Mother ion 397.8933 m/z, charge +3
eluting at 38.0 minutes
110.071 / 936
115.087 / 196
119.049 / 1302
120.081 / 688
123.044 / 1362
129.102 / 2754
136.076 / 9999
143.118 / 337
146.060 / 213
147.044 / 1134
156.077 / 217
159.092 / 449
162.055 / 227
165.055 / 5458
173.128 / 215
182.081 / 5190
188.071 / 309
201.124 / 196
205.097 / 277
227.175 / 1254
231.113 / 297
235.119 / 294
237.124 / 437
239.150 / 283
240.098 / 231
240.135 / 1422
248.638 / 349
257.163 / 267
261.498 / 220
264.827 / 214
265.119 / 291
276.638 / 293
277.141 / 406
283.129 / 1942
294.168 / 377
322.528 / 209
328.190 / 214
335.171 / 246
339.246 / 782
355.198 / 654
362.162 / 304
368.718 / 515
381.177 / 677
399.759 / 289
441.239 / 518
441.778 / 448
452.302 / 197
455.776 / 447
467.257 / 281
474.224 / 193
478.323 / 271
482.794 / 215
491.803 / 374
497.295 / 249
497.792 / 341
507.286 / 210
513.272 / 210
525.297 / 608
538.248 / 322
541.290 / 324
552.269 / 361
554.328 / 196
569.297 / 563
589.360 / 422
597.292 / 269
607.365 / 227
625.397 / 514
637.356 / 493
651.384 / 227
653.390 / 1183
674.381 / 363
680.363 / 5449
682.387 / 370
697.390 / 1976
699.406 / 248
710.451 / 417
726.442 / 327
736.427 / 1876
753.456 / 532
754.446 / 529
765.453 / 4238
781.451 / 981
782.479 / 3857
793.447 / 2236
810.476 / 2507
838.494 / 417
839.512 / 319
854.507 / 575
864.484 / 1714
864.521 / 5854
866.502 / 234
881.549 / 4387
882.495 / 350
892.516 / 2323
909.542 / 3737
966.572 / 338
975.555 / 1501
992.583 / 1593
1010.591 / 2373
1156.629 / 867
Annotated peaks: 182.081 (y1) | 283.129 (y2) | 651.384 (y5) | 257.163 (b2) | 541.290 (b4) | 697.390 (b5) | 810.476 (b6) | 909.542 (b7) | 1010.591 (b8) | 265.119 (y2-H2O) | 239.150 (b2-H2O) | 240.135 (b2-NH3) | 120.081 (b2-H2O++) | 680.363 (b5-NH3) | 793.447 (b6-NH3) | 892.516 (b7-NH3) | 992.583 (b8-H2O) | 782.479 (a6) | 881.549 (a7) | 173.128 (internal VT-CO) | 201.124 (internal VT) | 294.168 (internal HR) | 441.239 (internal FHR) | 569.297 (internal QFHR) | 110.071 (Imm-H) | 136.076 (Imm-Y)
Call: KQFHRIVTY (prob. 99%)
Protein match: Acyl-coenzyme A diphosphatase NUDT19 (NUDT19, A8MXV4) | Position in protein: 337-345 | Protein's organism: Homo sapiens | Measured neutral mass: 1190.658 Da | Residues the ladder does not order: K1-Q2, F3-H4

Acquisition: The biological material was derived from Homo sapiens. The sample: material: primary tumor tissue (large intestine); clinical group: colorectal adenocarcinoma; extract: HLA class I peptides (W6/32 immunoprecipitation). The peptides were analyzed without enzymatic digestion. The mass spectrometer was Orbitrap Ascend.